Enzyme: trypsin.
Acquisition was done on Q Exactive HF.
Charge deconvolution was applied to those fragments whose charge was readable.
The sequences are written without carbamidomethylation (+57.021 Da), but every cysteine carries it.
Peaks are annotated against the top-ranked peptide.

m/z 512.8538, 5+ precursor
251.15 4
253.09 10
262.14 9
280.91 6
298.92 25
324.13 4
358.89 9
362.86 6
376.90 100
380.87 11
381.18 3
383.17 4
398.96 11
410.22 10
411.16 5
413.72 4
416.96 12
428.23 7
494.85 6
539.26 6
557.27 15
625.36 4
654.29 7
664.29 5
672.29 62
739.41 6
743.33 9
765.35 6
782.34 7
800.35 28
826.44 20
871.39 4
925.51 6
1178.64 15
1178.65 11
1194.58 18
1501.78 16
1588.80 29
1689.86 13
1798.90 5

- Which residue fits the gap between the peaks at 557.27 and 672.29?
  The spacing of 115.02 matches aspartate (D), whose residue mass is 115.03.

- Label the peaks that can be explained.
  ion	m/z
int LH	251.15
int DH	253.09
y2	262.14
int ADH	324.13
y3-H2O	381.18
b4-H2O	410.22
int SADH	411.16
y7^2	413.72
b4	428.23
b5-H2O	539.26
b5	557.27
y5	625.36
b6-H2O	654.29
b6	672.29
y6	739.41
b7	743.33
b8-H2O	782.34
b8	800.35
y7	826.44
b9	871.39
y8	925.51
y11	1178.65
y14	1501.78
y15	1588.80
y16	1689.86

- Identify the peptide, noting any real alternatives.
  ERAAEDAGATSADHPGVVSNILHDK (confidence 99%)

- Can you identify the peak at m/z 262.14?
  You are looking at y2 at m/z 262.14, which corresponds to the last 2 residues (DK), charge 1+.

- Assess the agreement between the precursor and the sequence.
  By calculation the m/z is 512.8535, which means an error of +0.5 ppm.